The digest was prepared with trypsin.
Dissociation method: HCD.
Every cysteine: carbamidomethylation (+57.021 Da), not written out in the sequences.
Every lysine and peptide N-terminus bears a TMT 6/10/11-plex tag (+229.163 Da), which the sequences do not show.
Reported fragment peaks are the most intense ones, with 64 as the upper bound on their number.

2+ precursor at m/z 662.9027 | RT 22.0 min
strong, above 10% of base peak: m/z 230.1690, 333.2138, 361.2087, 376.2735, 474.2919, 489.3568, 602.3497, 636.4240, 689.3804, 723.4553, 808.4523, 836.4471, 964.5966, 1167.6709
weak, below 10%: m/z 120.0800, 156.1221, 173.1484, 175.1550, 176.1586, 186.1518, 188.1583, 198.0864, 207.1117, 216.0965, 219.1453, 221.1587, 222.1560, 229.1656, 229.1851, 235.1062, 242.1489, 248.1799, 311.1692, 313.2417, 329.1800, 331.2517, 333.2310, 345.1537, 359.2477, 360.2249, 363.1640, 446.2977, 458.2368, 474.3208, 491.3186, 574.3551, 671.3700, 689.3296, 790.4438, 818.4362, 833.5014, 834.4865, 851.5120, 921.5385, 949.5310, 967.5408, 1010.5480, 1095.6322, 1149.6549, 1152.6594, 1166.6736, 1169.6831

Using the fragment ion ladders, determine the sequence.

For precursor m/z 662.9027 and charge 2+: neutral mass 1323.791 Da.

y ladder, starting at 19.018 for water plus a proton, read from the C-terminus:
y1 376.2735: +357.2557 = K(+229.16)
y2 489.3568: +113.0833 = L/I
y3 636.4240: +147.0672 = F
y4 723.4553: +87.0313 = S
y5 851.5120: +128.0567 = Q
y6 964.5966: +113.0846 = L/I
Last y ion to whole peptide (MH+): 360.20 = M with the terminal +229.16

Series: b; read from: N-terminus; start: a proton (1.007):
b1 361.2087: +360.2014 = M with the terminal +229.16
b2 474.2919: +113.0832 = L/I
b3 602.3497: +128.0578 = Q
b4 689.3804: +87.0307 = S
b5 836.4471: +147.0667 = F
b6 949.5310: +113.0839 = L/I
From the last b ion to the whole peptide (MH+ - H2O): 357.26 = K(+229.16)

So the match is MLQSFIK, and its mass works out to 1323.799 Da. These steps cannot tell L from I.

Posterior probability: 0.99
Peak identities:
* 120.0800 = F immonium
* 198.0864 = int. QS-H2O
* 207.1117 = int. SF-CO
* 216.0965 = int. QS
* 230.1690 = whole tag
* 235.1062 = int. SF
* 242.1489 = int. LQ
* 311.1692 = int. LQS-H2O
* 329.1800 = int. LQS
* 333.2138 = a1
* 345.1537 = int. QSF-H2O
* 359.2477 = y1-NH3
* 361.2087 = b1
* 363.1640 = int. QSF
* 376.2735 = y1
* 446.2977 = a2
* 474.2919 = b2
* 489.3568 = y2
* 574.3551 = a3
* 602.3497 = b3
* 636.4240 = y3
* 671.3700 = b4-H2O
* 689.3804 = b4
* 723.4553 = y4
* 808.4523 = a5
* 818.4362 = b5-H2O
* 833.5014 = y5-H2O
* 834.4865 = y5-NH3
* 836.4471 = b5
* 851.5120 = y5
* 921.5385 = a6
* 949.5310 = b6
* 964.5966 = y6